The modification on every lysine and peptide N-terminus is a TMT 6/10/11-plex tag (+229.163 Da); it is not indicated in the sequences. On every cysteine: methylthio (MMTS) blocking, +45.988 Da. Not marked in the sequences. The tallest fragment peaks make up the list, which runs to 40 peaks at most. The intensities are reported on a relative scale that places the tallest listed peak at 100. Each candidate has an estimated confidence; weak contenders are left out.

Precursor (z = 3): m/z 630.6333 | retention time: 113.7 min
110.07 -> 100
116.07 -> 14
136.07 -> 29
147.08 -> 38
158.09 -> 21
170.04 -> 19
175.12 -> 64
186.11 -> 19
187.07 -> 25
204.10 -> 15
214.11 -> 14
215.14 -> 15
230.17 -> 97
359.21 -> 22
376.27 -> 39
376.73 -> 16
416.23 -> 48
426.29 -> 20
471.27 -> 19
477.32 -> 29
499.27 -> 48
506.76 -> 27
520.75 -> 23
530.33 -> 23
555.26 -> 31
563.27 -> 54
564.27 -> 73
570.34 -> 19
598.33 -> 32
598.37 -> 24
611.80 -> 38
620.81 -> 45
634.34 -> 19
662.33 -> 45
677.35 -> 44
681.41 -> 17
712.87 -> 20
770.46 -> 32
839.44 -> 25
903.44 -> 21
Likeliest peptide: EGM(ox)VPSGHSLLAM(ox)DGQ, probability 0.99
Chemical formula: C75[13C]4H129N20[15N]O28S2 | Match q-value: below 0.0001 | Stretches of unproven order: P5-G7, M13-D14
Peak labels: 110.07 = Imm-H, 147.08 = y1, 187.07 = y2-17, 204.10 = y2, 230.17 = whole tag, 359.21 = b1, 416.23 = b2, 499.27 = b3-64, 520.75 = b8^2, 555.26 = b9-18^2, 563.27 = b3, 564.27 = b9^2, 611.80 = b10-18^2, 620.81 = b10^2, 634.34 = a4, 662.33 = b4, 677.35 = b11^2, 712.87 = b12^2, 839.44 = b7-64, 903.44 = b7

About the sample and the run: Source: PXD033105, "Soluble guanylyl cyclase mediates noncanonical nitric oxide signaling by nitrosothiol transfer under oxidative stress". The study covers Mus musculus and Rattus norvegicus. Proteolysis: trypsin. The instrument used was Q Exactive HF.